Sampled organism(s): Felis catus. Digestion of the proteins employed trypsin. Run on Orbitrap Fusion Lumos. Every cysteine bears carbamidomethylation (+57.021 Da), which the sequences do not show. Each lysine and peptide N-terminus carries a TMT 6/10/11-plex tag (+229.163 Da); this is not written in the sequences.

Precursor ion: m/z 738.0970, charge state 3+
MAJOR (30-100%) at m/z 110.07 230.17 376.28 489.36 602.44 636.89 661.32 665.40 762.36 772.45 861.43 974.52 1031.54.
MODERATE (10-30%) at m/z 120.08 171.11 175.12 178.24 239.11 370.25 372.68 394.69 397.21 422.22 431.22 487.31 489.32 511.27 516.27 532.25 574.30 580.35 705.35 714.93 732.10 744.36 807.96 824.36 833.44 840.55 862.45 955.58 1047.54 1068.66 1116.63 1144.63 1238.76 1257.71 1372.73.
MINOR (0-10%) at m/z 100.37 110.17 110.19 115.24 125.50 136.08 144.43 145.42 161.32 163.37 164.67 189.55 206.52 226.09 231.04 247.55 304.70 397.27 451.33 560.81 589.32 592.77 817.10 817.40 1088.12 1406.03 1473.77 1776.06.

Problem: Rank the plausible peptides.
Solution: GVCDTVLGLLDTHLIK [almost certain]

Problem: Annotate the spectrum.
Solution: y1 +K at 376.28 | y2 +I at 489.36 | y3 +L at 602.44 | y4²⁺ +H at 370.25 | y5 +T at 840.55 | y6 +D at 955.58 | y7 +L at 1068.66 | y9 +GL at 1238.76 | b4 at 661.32 | b5 +T at 762.36 | b6 +V at 861.43 | b7 +L at 974.52 | b8 +G at 1031.54 | b9 +L at 1144.63 | b10 +L at 1257.71 | b11 +D at 1372.73 | b12 +T at 1473.77 | b5-H2O at 744.36 | a6 at 833.44 | a9 at 1116.63 | p-H2O³⁺ at 732.10 | LG internal at 171.11 | TH internal at 239.11 | Imm-H at 110.07 | cleaved tag at 230.17

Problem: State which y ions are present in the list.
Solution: y1, y2, y3, y4, y5, y6, y7 and y9.